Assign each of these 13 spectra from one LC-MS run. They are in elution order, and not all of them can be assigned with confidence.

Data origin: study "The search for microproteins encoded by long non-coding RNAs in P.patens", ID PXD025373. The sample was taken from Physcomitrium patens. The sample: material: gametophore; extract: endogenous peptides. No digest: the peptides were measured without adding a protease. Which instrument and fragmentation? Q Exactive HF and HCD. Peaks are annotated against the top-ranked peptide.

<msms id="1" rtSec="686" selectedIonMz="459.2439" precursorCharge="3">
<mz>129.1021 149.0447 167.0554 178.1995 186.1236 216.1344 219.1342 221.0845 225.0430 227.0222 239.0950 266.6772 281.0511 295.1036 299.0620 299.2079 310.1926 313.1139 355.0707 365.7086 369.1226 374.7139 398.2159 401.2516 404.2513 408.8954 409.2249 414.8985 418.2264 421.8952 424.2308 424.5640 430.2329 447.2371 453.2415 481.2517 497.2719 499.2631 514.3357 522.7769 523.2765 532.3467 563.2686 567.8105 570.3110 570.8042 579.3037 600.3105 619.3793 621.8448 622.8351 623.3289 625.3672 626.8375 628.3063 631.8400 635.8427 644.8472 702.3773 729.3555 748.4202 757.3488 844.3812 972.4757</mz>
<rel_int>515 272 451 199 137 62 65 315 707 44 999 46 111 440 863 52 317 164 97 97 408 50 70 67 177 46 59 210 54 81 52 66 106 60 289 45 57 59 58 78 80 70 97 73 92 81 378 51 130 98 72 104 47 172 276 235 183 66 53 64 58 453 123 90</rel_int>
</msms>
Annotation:
* 219.1342 = y2
* 266.6772 = y5++
* 299.2079 = int. GKL
* 310.1926 = y6++
* 365.7086 = y7-H2O++
* 374.7139 = y7++
* 398.2159 = b3
* 401.2516 = int. SKGK
* 404.2513 = y4
* 430.2329 = y8-H2O++
* 453.2415 = precursor-H2O+++
* 481.2517 = b4-H2O
* 499.2631 = b4
* 514.3357 = y5-H2O
* 532.3467 = y5
* 567.8105 = y10++
* 579.3037 = b10++
* 600.3105 = a5
* 619.3793 = y6
* 622.8351 = y11-H2O++
* 623.3289 = y11-NH3++
* 626.8375 = b11-H2O++
* 628.3063 = b5
* 631.8400 = y11++
* 635.8427 = b11++
* 729.3555 = a6
* 748.4202 = y7
* 757.3488 = b6
* 844.3812 = b7
* 972.4757 = b8
Best match: [Acetyl]-AQRTEESKGKLS (confidence 99%)
Chemical formula: C56H98N18O22; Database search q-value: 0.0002; Taxon: Physcomitrium patens; Order not shown by the fragments: G9-K10

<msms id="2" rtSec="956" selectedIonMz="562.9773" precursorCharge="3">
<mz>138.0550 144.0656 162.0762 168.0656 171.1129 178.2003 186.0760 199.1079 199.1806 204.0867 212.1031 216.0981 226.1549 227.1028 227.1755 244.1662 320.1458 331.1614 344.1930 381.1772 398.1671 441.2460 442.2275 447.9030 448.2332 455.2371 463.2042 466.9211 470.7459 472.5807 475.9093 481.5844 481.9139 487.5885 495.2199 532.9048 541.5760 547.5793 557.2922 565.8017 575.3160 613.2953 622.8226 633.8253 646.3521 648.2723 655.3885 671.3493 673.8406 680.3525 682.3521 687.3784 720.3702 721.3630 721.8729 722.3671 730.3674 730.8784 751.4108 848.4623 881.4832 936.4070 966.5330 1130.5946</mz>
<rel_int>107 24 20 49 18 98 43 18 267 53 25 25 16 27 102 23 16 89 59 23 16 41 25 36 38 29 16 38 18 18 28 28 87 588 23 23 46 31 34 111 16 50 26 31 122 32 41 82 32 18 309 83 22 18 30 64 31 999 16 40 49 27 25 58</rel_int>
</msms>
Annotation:
* 199.1806 = a2
* 212.1031 = int. NP
* 216.0981 = y2-H2O
* 226.1549 = int. PK
* 227.1755 = b2
* 331.1614 = y3
* 381.1772 = int. PPGE
* 398.1671 = int. PGEN
* 455.2371 = y13+++
* 487.5885 = y14+++
* 495.2199 = int. PPGEN
* 613.2953 = y6
* 633.8253 = y12++
* 673.8406 = y13-NH3++
* 682.3521 = y13++
* 721.8729 = y14-H2O++
* 722.3671 = y14-NH3++
* 730.8784 = y14++
* 966.5330 = y9
Best match: IIPPGENPKKPGQPNT (confidence 90%)
Chemical formula: C75H123N21O23; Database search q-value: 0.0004; Taxon: Physcomitrium patens; Order not shown by the fragments: G5-N7, P8-K10, P11-Q13, P14-T16

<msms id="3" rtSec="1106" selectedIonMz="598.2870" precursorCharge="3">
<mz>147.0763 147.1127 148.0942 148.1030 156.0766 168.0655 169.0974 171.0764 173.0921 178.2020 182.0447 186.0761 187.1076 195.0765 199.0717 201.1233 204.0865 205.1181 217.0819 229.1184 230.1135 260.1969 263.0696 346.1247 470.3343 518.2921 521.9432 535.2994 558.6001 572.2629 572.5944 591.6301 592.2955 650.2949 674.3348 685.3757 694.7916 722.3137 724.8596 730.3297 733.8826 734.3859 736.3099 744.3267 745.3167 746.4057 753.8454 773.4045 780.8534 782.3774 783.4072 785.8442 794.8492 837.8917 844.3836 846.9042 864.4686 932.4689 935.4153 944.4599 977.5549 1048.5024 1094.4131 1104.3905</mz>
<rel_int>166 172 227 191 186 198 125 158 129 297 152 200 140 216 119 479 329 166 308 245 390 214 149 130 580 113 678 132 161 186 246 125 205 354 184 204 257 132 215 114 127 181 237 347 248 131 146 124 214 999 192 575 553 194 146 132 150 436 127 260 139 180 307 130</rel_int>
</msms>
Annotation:
* 147.1127 = y1
* 230.1135 = b2
* 260.1969 = y2
* 470.3343 = y4
* 674.3348 = y12++
* 724.8596 = y13++
* 782.3774 = y14++
* 837.8917 = y15-NH3++
* 944.4599 = y8
Best match: TQDTSTSKDDEDPIIK (confidence 90%)
Chemical formula: C73H121N19O33; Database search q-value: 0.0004; Taxon: Physcomitrium patens; Order not shown by the fragments: T1-Q2, S5-K8, D9-D12, P13-I14

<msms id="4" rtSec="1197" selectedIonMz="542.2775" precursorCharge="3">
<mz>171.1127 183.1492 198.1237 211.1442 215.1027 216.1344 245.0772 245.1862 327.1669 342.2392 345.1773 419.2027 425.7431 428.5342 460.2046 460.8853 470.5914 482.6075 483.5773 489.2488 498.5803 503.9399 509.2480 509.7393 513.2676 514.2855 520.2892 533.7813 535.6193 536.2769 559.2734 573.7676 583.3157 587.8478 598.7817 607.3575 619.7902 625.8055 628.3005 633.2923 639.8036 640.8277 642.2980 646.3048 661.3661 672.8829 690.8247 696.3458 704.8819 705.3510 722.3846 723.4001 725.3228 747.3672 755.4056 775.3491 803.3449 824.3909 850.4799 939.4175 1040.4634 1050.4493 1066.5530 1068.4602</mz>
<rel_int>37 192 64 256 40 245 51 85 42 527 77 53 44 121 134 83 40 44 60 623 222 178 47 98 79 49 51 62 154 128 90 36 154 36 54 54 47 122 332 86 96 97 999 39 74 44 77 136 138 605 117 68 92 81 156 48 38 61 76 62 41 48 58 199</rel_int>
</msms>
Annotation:
* 183.1492 = int. PL-CO
* 198.1237 = b2-H2O
* 211.1442 = int. PL
* 215.1027 = int. DV
* 216.1344 = b2
* 245.0772 = int. ED
* 245.1862 = y2
* 327.1669 = b3-H2O
* 342.2392 = y3
* 345.1773 = b3
* 425.7431 = y7++
* 460.2046 = b4
* 509.2480 = int. KDQH
* 509.7393 = b9++
* 513.2676 = y13+++
* 533.7813 = y9++
* 536.2769 = precursor-H2O+++
* 559.2734 = b5
* 573.7676 = b10++
* 583.3157 = y10++
* 607.3575 = y5
* 628.3005 = b6-H2O
* 633.2923 = b11-H2O++
* 640.8277 = y11++
* 642.2980 = b11++
* 646.3048 = b6
* 690.8247 = b12++
* 696.3458 = y12-H2O++
* 705.3510 = y12++
* 722.3846 = y6
* 747.3672 = b13++
* 775.3491 = b7
* 850.4799 = y7
* 1066.5530 = y9
Best match: SKEDVSEKDQHPLL (confidence 99%)
Chemical formula: C69H113N19O26; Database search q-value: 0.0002; Taxon: Physcomitrium patens; Order not shown by the fragments: none

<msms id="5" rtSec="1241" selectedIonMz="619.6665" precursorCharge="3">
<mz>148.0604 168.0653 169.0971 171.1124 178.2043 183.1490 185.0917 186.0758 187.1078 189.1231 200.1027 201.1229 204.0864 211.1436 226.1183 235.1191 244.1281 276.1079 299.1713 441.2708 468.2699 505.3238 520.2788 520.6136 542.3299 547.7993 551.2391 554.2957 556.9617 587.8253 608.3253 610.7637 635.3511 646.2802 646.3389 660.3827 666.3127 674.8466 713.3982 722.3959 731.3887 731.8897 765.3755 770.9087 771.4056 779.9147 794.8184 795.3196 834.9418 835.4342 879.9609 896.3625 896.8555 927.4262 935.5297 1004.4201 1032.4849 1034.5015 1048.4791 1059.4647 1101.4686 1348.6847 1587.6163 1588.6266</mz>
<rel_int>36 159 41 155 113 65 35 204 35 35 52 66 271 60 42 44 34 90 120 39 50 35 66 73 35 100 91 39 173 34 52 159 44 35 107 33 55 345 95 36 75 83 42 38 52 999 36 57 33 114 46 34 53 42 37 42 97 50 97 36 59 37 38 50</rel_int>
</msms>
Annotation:
* 171.1124 = b2
* 299.1713 = b3
* 468.2699 = y8++
* 520.2788 = y15+++
* 520.6136 = y15+++ isotope
* 554.2957 = y10++
* 646.3389 = y12++
* 674.8466 = y13++
* 731.3887 = y14++
* 731.8897 = y14++ isotope
* 770.9087 = y15-H2O++
* 771.4056 = y15-NH3++
* 779.9147 = y15++
* 834.9418 = y16-H2O++
* 835.4342 = y16-NH3++
* 935.5297 = y8
* 1348.6847 = y13
Best match: VAQPLGPSGDFKNKKGVD (confidence 90%)
Chemical formula: C82H133N23O26; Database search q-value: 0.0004; Taxon: Physcomitrium patens; Order not shown by the fragments: V1-A2, P7-S8, G9-D10, F11-D18

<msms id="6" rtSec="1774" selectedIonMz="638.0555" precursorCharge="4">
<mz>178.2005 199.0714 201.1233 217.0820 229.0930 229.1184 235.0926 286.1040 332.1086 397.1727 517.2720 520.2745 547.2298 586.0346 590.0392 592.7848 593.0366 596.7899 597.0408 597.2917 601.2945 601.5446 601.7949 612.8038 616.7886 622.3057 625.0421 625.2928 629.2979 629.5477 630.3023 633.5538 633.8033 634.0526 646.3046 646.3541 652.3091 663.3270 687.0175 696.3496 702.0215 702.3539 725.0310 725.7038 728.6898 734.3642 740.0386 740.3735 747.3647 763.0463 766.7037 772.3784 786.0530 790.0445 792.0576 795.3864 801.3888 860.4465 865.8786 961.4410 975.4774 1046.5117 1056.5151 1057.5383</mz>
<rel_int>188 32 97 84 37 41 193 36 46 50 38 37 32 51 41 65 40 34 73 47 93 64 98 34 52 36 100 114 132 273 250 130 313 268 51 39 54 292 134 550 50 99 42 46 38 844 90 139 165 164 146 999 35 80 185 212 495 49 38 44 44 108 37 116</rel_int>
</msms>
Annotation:
* 201.1233 = int. VT
* 217.0820 = y2-H2O
* 229.0930 = int. NN
* 235.0926 = y2
* 332.1086 = y3-NH3
* 547.2298 = b5
* 616.7886 = b11++
* 630.3023 = b17+++
* 633.5538 = precursor-H2O++++
* 633.8033 = precursor-NH3++++
* 634.0526 = precursor-NH3++++ isotope
* 646.3046 = b6
* 652.3091 = b12++
* 663.3270 = b18+++
* 696.3496 = b19+++
* 734.3642 = b20+++
* 772.3784 = b21+++
* 801.3888 = b22+++
* 961.4410 = b9
Best match: SGMRDVVTDRDAVTNRDVVNNSE (confidence 99%)
Chemical formula: C100H169N35O41S; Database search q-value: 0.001; Taxon: Physcomitrium patens; Order not shown by the fragments: S1-D5, V7-D9, R10-D11, V13-D17

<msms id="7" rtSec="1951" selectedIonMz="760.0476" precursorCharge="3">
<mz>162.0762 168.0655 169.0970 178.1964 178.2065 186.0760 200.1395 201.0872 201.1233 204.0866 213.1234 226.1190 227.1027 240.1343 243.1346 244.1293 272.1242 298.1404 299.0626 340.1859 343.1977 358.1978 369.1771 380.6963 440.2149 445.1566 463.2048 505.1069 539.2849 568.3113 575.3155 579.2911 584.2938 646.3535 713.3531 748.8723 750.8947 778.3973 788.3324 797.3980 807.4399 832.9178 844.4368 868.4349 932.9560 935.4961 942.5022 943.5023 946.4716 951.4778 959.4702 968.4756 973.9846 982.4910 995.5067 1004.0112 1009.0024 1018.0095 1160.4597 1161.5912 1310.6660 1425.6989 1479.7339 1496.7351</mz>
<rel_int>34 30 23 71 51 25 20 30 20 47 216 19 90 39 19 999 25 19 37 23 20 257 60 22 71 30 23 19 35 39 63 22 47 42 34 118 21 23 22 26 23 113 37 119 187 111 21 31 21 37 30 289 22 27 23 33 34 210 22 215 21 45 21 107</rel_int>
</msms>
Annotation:
* 169.0970 = int. AP
* 200.1395 = b2
* 201.0872 = int. AE
* 226.1190 = y3-H2O
* 240.1343 = int. APA
* 244.1293 = y3
* 272.1242 = int. VGD
* 343.1977 = y4
* 369.1771 = int. PVGD
* 440.2149 = int. PAAEA
* 539.2849 = int. PAAEAV
* 713.3531 = b14++
* 748.8723 = b15++
* 797.3980 = b16++
* 832.9178 = b17++
* 868.4349 = b18++
* 932.9560 = b19++
* 935.4961 = b9-NH3
* 959.4702 = b20-H2O++
* 968.4756 = y11
* 1009.0024 = b21-H2O++
* 1018.0095 = b21++
* 1310.6660 = b13
* 1425.6989 = b14
* 1496.7351 = b15
Best match: AKIDRPVGDDTAADAPAAEAVPGA (confidence 90%)
Chemical formula: C96H156N28O36; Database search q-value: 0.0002; Taxon: Physcomitrium patens; Order not shown by the fragments: A1-K2, I3-A13, P22-A24

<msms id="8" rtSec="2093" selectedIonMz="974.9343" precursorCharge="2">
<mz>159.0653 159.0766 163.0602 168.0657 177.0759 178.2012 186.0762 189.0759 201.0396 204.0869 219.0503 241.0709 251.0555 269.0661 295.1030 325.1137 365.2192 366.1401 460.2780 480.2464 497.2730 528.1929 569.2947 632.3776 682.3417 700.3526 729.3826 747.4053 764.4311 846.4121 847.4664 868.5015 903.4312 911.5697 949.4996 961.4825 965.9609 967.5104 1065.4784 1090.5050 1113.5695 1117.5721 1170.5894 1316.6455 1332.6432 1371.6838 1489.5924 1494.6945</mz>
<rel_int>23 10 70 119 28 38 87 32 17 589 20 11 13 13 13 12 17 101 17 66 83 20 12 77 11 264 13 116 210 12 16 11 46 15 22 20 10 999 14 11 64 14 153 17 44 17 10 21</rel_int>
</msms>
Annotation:
* 159.0766 = b2
* 460.2780 = y4
* 961.4825 = y9
* 1117.5721 = y11
* 1489.5924 = b16
Best match: SAEGGGEDEGVSDEAVKVVD (confidence 60%)

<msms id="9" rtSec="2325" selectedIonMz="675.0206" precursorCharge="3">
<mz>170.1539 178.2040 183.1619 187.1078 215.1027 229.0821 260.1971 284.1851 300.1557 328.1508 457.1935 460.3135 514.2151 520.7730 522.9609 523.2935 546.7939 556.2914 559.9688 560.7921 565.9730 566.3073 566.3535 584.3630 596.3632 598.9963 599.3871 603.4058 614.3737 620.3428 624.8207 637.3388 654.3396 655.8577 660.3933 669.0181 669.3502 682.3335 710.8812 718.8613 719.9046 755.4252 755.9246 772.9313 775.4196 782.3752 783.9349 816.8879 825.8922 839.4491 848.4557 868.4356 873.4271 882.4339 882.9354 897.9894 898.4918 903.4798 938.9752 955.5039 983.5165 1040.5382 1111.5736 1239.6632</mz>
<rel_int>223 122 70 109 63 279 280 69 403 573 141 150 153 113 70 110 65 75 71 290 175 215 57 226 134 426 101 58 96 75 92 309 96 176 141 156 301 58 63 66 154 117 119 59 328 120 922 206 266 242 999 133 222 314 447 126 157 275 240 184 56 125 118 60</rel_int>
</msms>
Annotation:
* 187.1078 = int. DV-CO
* 215.1027 = int. DV
* 229.0821 = b2
* 260.1971 = y2
* 300.1557 = a3
* 328.1508 = b3
* 457.1935 = b4
* 460.3135 = y4
* 514.2151 = b5
* 520.7730 = y9++
* 556.2914 = y10++
* 560.7921 = b11++
* 565.9730 = y16+++
* 566.3073 = y16+++ isotope
* 598.9963 = y17+++
* 620.3428 = y11++
* 624.8207 = b12++
* 637.3388 = y18+++
* 655.8577 = y12++
* 660.3933 = y6
* 669.0181 = precursor-H2O+++
* 669.3502 = precursor-NH3+++
* 682.3335 = b13++
* 719.9046 = y13++
* 755.4252 = y14++
* 755.9246 = y14++ isotope
* 775.4196 = y7
* 782.3752 = b15++
* 783.9349 = y15++
* 816.8879 = b16-H2O++
* 825.8922 = b16++
* 839.4491 = y16-H2O++
* 848.4557 = y16++
* 873.4271 = b17-H2O++
* 882.4339 = b17++
* 882.9354 = b17++ isotope
* 897.9894 = y17++
* 898.4918 = y17++ isotope
* 903.4798 = y8
* 938.9752 = b18++
* 955.5039 = y18++
* 983.5165 = b10
* 1040.5382 = y9
* 1111.5736 = y10
* 1239.6632 = y11
Best match: [Acetyl]-ADVEGAKAKAHQDAESILK (confidence 99%)
Chemical formula: C86H143N25O31; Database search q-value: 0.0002; Taxon: Physcomitrium patens; Order not shown by the fragments: A14-E15

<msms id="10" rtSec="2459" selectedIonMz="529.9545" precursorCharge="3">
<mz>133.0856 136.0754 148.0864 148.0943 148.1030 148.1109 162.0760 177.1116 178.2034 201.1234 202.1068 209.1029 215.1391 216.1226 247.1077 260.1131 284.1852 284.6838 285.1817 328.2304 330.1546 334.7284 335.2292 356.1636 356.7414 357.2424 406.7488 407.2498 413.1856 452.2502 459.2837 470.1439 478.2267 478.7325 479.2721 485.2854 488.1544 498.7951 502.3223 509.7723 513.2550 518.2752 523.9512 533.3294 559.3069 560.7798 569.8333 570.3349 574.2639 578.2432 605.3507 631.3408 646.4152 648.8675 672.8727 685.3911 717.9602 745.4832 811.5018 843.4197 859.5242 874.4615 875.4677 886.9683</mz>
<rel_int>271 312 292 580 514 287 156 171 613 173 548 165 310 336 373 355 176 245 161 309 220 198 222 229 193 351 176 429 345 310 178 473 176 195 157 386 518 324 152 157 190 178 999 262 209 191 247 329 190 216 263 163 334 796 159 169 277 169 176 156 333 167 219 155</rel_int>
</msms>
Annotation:
* 136.0754 = Imm-Y
* 356.1636 = b7-H2O++
* 413.1856 = b8-H2O++
* 498.7951 = y9++
* 523.9512 = precursor-H2O+++
* 533.3294 = y5
* 569.8333 = y11++
* 570.3349 = y11++ isotope
* 574.2639 = b6-H2O
* 605.3507 = y12++
* 646.4152 = y6
* 648.8675 = y13++
* 745.4832 = y7
* 859.5242 = y8
Best match: QYSAAAHNVLTLATK (confidence 99%)
Chemical formula: C70H114N20O22; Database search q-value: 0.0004; Taxon: Physcomitrium patens; Order not shown by the fragments: Q1-Y2, T11-K15

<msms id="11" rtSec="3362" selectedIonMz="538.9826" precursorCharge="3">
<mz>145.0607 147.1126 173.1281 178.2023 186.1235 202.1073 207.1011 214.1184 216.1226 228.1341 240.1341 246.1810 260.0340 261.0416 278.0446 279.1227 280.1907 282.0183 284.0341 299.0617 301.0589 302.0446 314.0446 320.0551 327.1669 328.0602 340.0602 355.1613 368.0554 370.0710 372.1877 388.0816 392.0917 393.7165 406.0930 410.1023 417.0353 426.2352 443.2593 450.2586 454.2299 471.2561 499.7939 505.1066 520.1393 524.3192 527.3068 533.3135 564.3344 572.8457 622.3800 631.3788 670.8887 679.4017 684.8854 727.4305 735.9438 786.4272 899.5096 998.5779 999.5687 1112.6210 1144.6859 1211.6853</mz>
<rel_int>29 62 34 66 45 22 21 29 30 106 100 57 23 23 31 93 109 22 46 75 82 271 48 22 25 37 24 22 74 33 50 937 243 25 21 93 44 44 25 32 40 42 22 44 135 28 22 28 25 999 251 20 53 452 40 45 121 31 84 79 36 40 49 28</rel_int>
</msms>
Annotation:
* 145.0607 = b2
* 147.1126 = y1
* 186.1235 = int. NV-CO
* 214.1184 = int. NV
* 228.1341 = int. LN
* 240.1341 = b3-H2O
* 246.1810 = y2
* 355.1613 = b4-NH3
* 372.1877 = b4
* 443.2593 = a5
* 454.2299 = b5-NH3
* 471.2561 = b5
* 524.3192 = y10++
* 564.3344 = y11-NH3++
* 572.8457 = y11++
* 622.3800 = y12++
* 631.3788 = y7
* 670.8887 = y13-NH3++
* 679.4017 = y13++
* 727.4305 = y8-NH3
* 735.9438 = y14++
* 1144.6859 = y11
Best match: GSLNVPFRLGSGALVK (confidence 99%)
Chemical formula: C73H123N21O20; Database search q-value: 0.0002; Taxon: Physcomitrium patens; Order not shown by the fragments: G1-S2, F7-L9, G10-L14

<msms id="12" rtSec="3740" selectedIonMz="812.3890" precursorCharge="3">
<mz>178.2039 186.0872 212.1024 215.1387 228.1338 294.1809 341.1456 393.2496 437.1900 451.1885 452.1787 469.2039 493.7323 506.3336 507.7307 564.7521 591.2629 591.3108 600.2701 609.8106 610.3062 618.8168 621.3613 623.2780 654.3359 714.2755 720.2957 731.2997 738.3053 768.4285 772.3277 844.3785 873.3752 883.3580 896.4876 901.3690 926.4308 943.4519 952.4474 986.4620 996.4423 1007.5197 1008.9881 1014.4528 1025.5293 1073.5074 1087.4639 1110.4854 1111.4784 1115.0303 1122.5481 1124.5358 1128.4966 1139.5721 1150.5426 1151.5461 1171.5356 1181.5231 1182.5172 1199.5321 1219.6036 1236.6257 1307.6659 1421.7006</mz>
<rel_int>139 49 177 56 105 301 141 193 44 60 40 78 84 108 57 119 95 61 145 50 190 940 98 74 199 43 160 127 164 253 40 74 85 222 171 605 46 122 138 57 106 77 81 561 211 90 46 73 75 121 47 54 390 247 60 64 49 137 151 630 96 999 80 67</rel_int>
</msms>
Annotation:
* 186.0872 = int. NA
* 212.1024 = int. PN
* 215.1387 = a2
* 228.1338 = int. LN
* 294.1809 = y2
* 341.1456 = int. PNE
* 393.2496 = y3
* 451.1885 = b7++
* 469.2039 = int. PNEQ
* 506.3336 = y4
* 507.7307 = b8++
* 564.7521 = b9++
* 591.2629 = b10-H2O++
* 600.2701 = b10++
* 609.8106 = y10-H2O++
* 610.3062 = y10-NH3++
* 618.8168 = y10++
* 621.3613 = y5
* 623.2780 = b5
* 654.3359 = y11++
* 720.2957 = b6-H2O
* 731.2997 = int. PNEQFD
* 738.3053 = b6
* 768.4285 = y6
* 873.3752 = a7
* 883.3580 = b7-H2O
* 896.4876 = y7
* 901.3690 = b7
* 986.4620 = a8
* 996.4423 = b8-H2O
* 1007.5197 = y8-H2O
* 1014.4528 = b8
* 1025.5293 = y8
* 1110.4854 = b9-H2O
* 1111.4784 = b9-NH3
* 1122.5481 = y9-NH3
* 1128.4966 = b9
* 1139.5721 = y9
* 1171.5356 = a10
* 1181.5231 = b10-H2O
* 1182.5172 = b10-H2O isotope
* 1199.5321 = b10
* 1219.6036 = y10-NH3
* 1236.6257 = y10
* 1307.6659 = y11
* 1421.7006 = y12
Best match: ELNHEDYLNAPNEQFDIVFK (confidence 99%)
Chemical formula: C110H159N27O36; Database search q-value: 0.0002; Taxon: Physcomitrium patens; Order not shown by the fragments: E1-E5, F19-K20

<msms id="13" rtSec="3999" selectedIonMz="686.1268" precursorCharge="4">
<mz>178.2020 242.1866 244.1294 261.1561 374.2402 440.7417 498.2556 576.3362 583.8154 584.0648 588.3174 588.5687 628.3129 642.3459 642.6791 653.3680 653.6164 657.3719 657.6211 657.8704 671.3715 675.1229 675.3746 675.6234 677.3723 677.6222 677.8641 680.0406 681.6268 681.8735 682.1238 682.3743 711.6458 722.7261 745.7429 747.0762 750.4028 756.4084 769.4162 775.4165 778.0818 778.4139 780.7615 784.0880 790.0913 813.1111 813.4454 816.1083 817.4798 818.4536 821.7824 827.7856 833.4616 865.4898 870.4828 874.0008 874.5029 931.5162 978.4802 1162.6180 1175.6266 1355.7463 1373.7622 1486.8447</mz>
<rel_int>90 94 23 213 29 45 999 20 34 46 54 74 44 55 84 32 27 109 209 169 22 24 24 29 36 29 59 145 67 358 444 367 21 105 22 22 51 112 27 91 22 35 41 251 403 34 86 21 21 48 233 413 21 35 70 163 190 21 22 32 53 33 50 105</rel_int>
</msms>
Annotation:
* 242.1866 = int. LK
* 244.1294 = y2-NH3
* 261.1561 = y2
* 374.2402 = y3
* 440.7417 = b8++
* 498.2556 = b9++
* 576.3362 = y5
* 628.3129 = b11++
* 642.3459 = b17+++
* 642.6791 = b17+++ isotope
* 657.3719 = y23++++
* 657.6211 = y23++++ isotope
* 657.8704 = y23++++ 2nd isotope
* 680.0406 = b18+++
* 681.6268 = precursor-H2O++++
* 681.8735 = precursor-NH3++++
* 682.1238 = precursor-NH3++++ isotope
* 682.3743 = precursor-NH3++++ 2nd isotope
* 722.7261 = b19+++
* 756.4084 = b20+++
* 790.0913 = b21+++
* 817.4798 = y7
* 827.7856 = b22+++
* 865.4898 = y15-NH3++
* 870.4828 = b23+++
* 874.0008 = y15++
* 874.5029 = y15++ isotope
* 931.5162 = y16++
* 978.4802 = b9-NH3
* 1175.6266 = b21-H2O++
Best match: DRRPAANVDPYVVARMLIQTTLKN (confidence 90%)
Chemical formula: C119H201N37O35S; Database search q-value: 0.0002; Order not shown by the fragments: R2-V8, P10-Y11, V12-L17